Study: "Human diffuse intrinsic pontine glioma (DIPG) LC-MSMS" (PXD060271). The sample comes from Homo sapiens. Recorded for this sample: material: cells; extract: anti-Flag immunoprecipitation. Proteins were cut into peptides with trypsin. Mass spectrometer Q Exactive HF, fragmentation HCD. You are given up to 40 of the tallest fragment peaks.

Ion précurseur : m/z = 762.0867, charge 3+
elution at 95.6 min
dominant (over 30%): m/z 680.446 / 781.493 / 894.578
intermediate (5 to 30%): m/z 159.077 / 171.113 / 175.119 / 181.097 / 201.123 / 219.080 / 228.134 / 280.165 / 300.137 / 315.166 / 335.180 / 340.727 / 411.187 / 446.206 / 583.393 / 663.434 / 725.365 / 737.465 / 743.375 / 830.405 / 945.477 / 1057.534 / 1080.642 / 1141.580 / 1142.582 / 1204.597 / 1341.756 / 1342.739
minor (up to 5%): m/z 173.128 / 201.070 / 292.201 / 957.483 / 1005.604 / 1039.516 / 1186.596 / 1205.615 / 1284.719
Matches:
1. MSVQPTVSLGGFE(cam)ITPPVVLR: 90%
Modifications: carbamidomethylation on E13
Formula: C103H170N26O30S
Mass error: +3.8 ppm
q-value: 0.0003
Species: Homo sapiens
Precursor neutral mass: 2283.238 Da
Residues whose order the peaks leave open: M1-S2, V3-Q4, P5-V7, P17-L20
Fragment annotation: [(175.12, "y1"), (583.39, "y5"), (292.20, "y5++"), (680.45, "y6"), (340.73, "y6++"), (781.49, "y7"), (894.58, "y8"), (1080.64, "y9"), (1341.76, "y12"), (219.08, "b2"), (446.21, "b4"), (743.38, "b7"), (830.41, "b8"), (1057.53, "b11"), (1204.60, "b12"), (201.07, "b2-H2O"), (300.14, "b3-H2O"), (725.37, "b7-H2O"), (1039.52, "b11-H2O"), (1186.60, "b12-H2O"), (171.11, "LG internal"), (173.13, "TV-CO internal"), (201.12, "TV internal"), (228.13, "VQ internal"), (315.17, "SVQ internal")]